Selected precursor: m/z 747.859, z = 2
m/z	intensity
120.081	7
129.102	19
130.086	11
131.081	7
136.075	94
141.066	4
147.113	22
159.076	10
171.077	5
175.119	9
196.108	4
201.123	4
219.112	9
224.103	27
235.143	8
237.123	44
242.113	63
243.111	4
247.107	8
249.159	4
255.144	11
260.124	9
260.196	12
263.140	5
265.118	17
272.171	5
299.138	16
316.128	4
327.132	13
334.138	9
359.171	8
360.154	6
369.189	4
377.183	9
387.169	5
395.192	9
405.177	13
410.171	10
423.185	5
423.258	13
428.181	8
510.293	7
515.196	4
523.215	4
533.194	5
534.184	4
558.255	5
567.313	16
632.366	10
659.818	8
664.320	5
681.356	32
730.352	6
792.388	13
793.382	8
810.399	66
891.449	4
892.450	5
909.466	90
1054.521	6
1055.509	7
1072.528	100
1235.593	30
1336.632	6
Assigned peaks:
y1-H2O: 129.102
y1-NH3: 130.086
a2: 131.081
Y immonium: 136.075
b2-H2O: 141.066
y1: 147.113
b2: 159.076
int(YV-CO): 235.143
int(TY-CO): 237.123
b3-H2O: 242.113
int(TY-H2O): 247.107
b3: 260.124
y2: 260.196
int(YV): 263.140
int(TY): 265.118
int(YY-CO): 299.138
int(YY): 327.132
a4: 395.192
b4-H2O: 405.177
int(TYY-H2O): 410.171
b4: 423.185
y3: 423.258
int(TYY): 428.181
y4: 510.293
y5: 567.313
y11-H2O^2: 659.818
y6: 681.356
y7-H2O: 792.388
y7: 810.399
y8-H2O: 891.449
y8: 909.466
y9-H2O: 1054.521
y9-NH3: 1055.509
y9: 1072.528
y10: 1235.593
y11: 1336.632
Best match: ASTYYVENGSYLK
Conf.: almost certain
Modifications: none
Intensity explained: 81%
Neutral mass: 1493.703 Da
Order taken from the database: A1-S2

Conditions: The proteins had been digested by trypsin. MS instrument: Q Exactive HF | fragmentation: HCD.